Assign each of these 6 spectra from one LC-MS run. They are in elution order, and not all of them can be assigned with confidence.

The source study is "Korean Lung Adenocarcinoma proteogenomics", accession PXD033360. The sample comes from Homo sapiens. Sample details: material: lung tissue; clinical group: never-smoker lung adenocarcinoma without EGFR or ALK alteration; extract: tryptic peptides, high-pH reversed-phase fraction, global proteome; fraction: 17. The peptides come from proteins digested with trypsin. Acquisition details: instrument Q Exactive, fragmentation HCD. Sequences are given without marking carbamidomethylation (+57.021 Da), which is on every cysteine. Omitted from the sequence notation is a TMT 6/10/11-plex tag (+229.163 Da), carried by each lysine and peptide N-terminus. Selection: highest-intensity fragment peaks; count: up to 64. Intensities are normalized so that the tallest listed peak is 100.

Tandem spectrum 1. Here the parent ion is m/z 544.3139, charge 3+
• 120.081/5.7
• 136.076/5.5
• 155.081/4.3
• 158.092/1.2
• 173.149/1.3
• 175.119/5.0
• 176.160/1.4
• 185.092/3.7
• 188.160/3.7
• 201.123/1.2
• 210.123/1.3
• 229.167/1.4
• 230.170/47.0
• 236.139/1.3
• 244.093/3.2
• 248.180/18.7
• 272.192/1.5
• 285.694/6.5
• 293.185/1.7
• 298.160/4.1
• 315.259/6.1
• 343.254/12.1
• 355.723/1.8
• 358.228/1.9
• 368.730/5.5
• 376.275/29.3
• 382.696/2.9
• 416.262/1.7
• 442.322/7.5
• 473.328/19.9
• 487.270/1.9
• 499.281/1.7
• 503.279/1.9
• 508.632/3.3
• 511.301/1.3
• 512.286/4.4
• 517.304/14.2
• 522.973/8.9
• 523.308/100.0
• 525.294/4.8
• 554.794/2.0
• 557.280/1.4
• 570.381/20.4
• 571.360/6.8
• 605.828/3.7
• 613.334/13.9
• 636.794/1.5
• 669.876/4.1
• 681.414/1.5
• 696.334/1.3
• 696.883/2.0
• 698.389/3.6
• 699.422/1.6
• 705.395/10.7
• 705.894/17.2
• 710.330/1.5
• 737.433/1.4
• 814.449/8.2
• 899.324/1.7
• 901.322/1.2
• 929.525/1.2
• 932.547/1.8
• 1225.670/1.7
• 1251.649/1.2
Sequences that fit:
#1 EVLQDM(+15.99)VPPK via the M+1 peak (99%)
Backbone bonds with an ion: 6 of 9; Organism: Homo sapiens
Peak annotations:
whole tag: 230.170
y3^2: 285.694
y1: 376.275
y2: 473.328
y3: 570.381
b3: 571.360
b4-H2O: 681.414
b4: 699.422
b5: 814.449

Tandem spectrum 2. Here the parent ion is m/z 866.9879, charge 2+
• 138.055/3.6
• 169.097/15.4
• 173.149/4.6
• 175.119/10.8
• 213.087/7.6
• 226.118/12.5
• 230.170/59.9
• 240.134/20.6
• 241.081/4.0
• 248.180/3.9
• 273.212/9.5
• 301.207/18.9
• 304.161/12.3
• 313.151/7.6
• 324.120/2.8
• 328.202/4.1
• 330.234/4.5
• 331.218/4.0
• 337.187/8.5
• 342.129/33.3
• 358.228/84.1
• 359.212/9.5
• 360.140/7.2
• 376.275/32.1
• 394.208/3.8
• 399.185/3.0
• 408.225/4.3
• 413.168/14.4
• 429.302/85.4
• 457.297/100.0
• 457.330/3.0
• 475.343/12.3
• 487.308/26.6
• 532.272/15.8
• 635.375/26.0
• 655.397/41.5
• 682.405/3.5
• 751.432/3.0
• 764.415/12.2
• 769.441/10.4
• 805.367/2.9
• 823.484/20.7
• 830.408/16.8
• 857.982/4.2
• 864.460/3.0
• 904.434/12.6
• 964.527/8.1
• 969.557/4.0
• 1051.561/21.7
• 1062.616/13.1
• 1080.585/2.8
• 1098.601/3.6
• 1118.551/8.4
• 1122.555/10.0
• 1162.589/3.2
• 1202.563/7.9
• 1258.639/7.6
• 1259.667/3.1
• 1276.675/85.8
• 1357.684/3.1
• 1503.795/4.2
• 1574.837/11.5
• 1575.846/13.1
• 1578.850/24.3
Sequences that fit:
#1 AGVPQSVTECVK (99%)
Backbone bonds with an ion: 9 of 11; Organism: Homo sapiens
Peak annotations:
int(PQ): 226.118
whole tag: 230.170
a1: 273.212
b1: 301.207
int(PQS): 313.151
a2: 330.234
b2: 358.228
y1: 376.275
a3: 429.302
b3: 457.297
y2-H2O: 457.330
y2: 475.343
y3: 635.375
b5: 682.405
b6-H2O: 751.432
y4: 764.415
b6: 769.441
precursor-H2O^2: 857.982
y6: 964.527
b8: 969.557
y7: 1051.561
b9-H2O: 1080.585
b9: 1098.601
y8-NH3: 1162.589
b10: 1258.639
y9: 1276.675
b11: 1357.684

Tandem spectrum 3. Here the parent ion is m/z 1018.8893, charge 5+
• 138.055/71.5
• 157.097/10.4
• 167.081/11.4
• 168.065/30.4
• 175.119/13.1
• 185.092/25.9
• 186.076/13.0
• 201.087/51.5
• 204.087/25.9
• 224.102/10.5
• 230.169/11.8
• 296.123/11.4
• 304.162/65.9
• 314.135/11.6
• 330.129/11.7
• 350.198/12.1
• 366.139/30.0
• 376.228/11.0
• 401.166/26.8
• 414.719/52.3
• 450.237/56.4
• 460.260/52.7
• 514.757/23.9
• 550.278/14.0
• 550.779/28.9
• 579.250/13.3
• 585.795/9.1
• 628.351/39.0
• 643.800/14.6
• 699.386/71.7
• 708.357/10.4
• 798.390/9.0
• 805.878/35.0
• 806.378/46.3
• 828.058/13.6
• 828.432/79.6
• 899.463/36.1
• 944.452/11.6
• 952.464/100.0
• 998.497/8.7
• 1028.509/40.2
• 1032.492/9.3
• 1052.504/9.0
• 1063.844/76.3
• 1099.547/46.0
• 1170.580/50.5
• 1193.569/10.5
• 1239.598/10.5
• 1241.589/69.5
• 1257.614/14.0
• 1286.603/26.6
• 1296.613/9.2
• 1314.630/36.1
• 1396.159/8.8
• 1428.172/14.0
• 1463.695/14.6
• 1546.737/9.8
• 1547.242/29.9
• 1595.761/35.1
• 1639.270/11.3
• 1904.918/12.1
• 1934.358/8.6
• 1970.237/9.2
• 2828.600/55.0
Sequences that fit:
#1 RDSSSHEETPGSHPLYGHGECKWPGCETLCEDLGQFIK via the M+2 peak (55%)
#2 RDSSSHEETPGSHPLYGHGECKWPGCETLCEDLGQ(+0.98)FIK via the M+1 peak (5%)
#3 something unlisted (40%)
Peak annotations (first sequence):
b6^2: 450.237
b7^2: 514.757
b6: 899.463
y15^2: 998.497
b7: 1028.509
b9-NH3: 1241.589
b23^2: 1547.242
b24^2: 1595.761

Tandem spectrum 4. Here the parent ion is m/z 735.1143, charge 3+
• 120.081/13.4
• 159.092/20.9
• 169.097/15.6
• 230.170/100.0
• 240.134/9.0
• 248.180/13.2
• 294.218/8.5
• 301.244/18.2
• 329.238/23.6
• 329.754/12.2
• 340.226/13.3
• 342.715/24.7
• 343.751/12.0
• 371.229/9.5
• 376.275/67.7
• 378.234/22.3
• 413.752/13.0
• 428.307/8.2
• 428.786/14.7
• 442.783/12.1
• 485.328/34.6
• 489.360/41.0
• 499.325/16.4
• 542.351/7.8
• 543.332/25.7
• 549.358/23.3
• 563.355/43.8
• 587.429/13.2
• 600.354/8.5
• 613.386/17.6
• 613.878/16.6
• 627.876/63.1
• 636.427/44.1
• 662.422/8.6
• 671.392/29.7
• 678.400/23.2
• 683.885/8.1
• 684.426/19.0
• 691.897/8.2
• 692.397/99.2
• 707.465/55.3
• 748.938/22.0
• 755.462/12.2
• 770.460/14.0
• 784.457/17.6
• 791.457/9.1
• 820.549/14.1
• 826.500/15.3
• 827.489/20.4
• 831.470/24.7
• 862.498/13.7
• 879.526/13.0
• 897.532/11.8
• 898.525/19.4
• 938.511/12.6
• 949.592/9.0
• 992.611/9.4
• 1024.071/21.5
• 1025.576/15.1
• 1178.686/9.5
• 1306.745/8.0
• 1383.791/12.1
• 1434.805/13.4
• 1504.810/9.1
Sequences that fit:
#1 KVE(-18.01)SLQEEIAFLK (45%)
#2 KVES(-18.01)LQEEIAFLK (45%)
Organism: Homo sapiens
Peak annotations (first sequence):
immonium F: 120.081
whole tag: 230.170
b1^2: 294.218
b2^2: 343.751
y1: 376.275
b4^2: 442.783
y2: 489.360
b5^2: 499.325
b6^2: 563.355
b1: 587.429
b7^2: 627.876
y3: 636.427
b8-NH3^2: 683.885
b8^2: 692.397
y4: 707.465
b9^2: 748.938
b10^2: 784.457
y5: 820.549
y6: 949.592
b8: 1383.791

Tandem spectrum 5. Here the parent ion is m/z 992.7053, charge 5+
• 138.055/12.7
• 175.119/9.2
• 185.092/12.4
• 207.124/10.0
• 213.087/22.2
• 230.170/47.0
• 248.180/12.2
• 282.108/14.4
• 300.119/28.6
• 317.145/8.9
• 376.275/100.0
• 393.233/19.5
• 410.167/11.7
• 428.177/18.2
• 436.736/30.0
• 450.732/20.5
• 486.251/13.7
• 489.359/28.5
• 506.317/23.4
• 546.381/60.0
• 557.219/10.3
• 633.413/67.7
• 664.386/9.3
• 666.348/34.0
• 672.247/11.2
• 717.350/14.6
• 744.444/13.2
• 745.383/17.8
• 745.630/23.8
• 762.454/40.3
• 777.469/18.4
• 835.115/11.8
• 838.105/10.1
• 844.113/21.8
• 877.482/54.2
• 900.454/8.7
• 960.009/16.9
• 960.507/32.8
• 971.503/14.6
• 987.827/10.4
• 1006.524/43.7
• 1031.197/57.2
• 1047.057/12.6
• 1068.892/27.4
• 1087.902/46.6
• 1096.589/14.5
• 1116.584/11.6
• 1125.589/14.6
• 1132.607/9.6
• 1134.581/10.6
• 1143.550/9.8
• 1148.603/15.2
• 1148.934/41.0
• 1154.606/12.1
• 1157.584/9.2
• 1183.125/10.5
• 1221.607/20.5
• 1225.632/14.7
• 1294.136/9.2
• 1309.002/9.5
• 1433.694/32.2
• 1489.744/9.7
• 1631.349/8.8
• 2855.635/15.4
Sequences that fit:
#1 YICPHAPVRPVTLNMNVAM(+15.99)PSWFDIIGLSPDSQEDESGIK via the M+1 peak (70%)
#2 YICPHAPVRPVTLNMNVAMP(+15.99)SWFDIIGLSPDSQEDESGIK via the M+1 peak (10%)
#3 YICPHAPVRPVTLNMNVAMPSW(+15.99)FDIIGLSPDSQEDESGIK via the M+1 peak (5%)
Organism: Homo sapiens
Peak annotations (first sequence):
int(PS): 185.092
int(PD): 213.087
whole tag: 230.170
int(SPD-H2O): 282.108
int(SPD): 300.119
y1: 376.275
b1: 393.233
int(PDSQ): 428.177
b5^2: 450.732
b6^2: 486.251
y2: 489.359
b2: 506.317
y3: 546.381
int(PDSQE): 557.219
y4: 633.413
b3: 666.348
int(PDSQED): 672.247
y11^2: 717.350
y5-H2O: 744.444
b4-H2O: 745.383
y5: 762.454
y6: 877.482
b5: 900.454
b6: 971.503
y7: 1006.524
b16^2: 1047.057
b17^2: 1096.589
y8: 1134.581
y9: 1221.607
y11: 1433.694

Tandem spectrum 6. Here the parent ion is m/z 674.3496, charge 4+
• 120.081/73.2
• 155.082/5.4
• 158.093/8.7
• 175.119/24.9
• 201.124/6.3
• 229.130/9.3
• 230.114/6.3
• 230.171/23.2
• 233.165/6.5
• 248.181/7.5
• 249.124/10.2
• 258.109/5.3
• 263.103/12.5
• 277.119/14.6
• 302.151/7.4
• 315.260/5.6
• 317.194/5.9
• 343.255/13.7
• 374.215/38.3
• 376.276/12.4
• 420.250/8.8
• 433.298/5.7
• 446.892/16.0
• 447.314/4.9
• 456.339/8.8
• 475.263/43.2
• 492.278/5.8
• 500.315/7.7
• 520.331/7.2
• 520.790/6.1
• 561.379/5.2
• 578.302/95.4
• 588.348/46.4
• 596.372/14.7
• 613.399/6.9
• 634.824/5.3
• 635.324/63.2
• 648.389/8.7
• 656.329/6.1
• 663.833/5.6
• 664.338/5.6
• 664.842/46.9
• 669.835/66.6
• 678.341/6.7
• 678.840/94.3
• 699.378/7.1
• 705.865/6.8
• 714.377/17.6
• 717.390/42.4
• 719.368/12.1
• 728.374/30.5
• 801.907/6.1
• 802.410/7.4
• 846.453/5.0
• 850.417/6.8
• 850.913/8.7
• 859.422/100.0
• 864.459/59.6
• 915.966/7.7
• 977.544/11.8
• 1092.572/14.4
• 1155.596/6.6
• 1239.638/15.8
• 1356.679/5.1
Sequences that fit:
#1 NRIPESGGDNSVFDIFELTGAAR (99%)
Backbone bonds with an ion: 18 of 22; Organism: Homo sapiens
Peak annotations:
immonium F: 120.081
y1-NH3: 158.093
y1: 175.119
y2-NH3: 229.130
int(TGA): 230.114
whole tag: 230.171
int(FE-CO): 249.124
int(FD): 263.103
int(FE): 277.119
y3: 317.194
y4: 374.215
b5^2: 420.250
y5: 475.263
b7^2: 492.278
b2: 500.315
b8^2: 520.790
b9^2: 578.302
y6: 588.348
b3-NH3: 596.372
b3: 613.399
b10^2: 635.324
b11^2: 678.840
y7-H2O: 699.378
y7: 717.390
b12-H2O^2: 719.368
b12^2: 728.374
b13^2: 801.907
b13^2 iso1: 802.410
y8-H2O: 846.453
b14-H2O^2: 850.417
b14-NH3^2: 850.913
b14^2: 859.422
y8: 864.459
b15^2: 915.966
y9: 977.544
y10: 1092.572
b9: 1155.596
y11: 1239.638
b11: 1356.679